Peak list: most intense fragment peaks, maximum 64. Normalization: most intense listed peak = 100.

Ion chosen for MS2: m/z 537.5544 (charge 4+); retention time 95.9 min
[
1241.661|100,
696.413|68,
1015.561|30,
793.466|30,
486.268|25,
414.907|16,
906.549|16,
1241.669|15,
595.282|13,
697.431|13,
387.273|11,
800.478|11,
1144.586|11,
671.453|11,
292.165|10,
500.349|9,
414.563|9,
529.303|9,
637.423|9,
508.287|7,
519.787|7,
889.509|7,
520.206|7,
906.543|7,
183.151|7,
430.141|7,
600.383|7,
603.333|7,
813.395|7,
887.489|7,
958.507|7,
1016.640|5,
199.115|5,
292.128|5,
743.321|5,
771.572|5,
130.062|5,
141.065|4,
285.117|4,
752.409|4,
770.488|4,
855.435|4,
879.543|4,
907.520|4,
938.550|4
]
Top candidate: LRDTPIPIPEGASYHILVR
Match probability: 99%
Mods: none; Chemical formula: C98H159N27O27; Calculated monoisotopic mass: 2146.1899 Da; Intensity explained: 59%; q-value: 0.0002; Source protein: Rho GDP dissociation inhibitor (D915_009732, A0A2H1BV14); Residues: 89-107; Organism: Fasciola hepatica; Observed mass: 2146.188 Da; Stretches of unproven order: L1-T4, P9-E10, G11-S13, L17-R19
Peak identities:
[
1241.661|100 <y11>,
696.413|68 <b6>,
1015.561|30 <y9>,
793.466|30 <b7>,
486.268|25 <b4>,
414.907|16 <?>,
906.549|16 <?>,
1241.669|15 <?>,
595.282|13 <?>,
697.431|13 <?>,
387.273|11 <y3>,
800.478|11 <y6>,
1144.586|11 <?>,
671.453|11 <?>,
292.165|10 <b5^2>,
500.349|9 <y4>,
414.563|9 <y11^3>,
529.303|9 <?>,
637.423|9 <y5>,
508.287|7 <y9^2>,
519.787|7 <?>,
889.509|7 <b8-17>,
520.206|7 <?>,
906.543|7 <b8>,
183.151|7 <?>,
430.141|7 <?>,
600.383|7 <?>,
603.333|7 <?>,
813.395|7 <?>,
887.489|7 <?>,
958.507|7 <?>,
1016.640|5 <?>,
199.115|5 <?>,
292.128|5 <?>,
743.321|5 <?>,
771.572|5 <?>,
130.062|5 <?>,
141.065|4 <?>,
285.117|4 <?>,
752.409|4 <?>,
770.488|4 <?>,
855.435|4 <?>,
879.543|4 <?>,
907.520|4 <?>,
938.550|4 <?>
]

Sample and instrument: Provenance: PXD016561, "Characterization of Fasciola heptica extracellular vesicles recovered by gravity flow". Organism: Fasciola hepatica. Sample details: material: extracellular vesicles from excretory-secretory products; time: adult stage, 5 h culture; extract: gravity flow dialysis isolation. Protease for the digest: trypsin.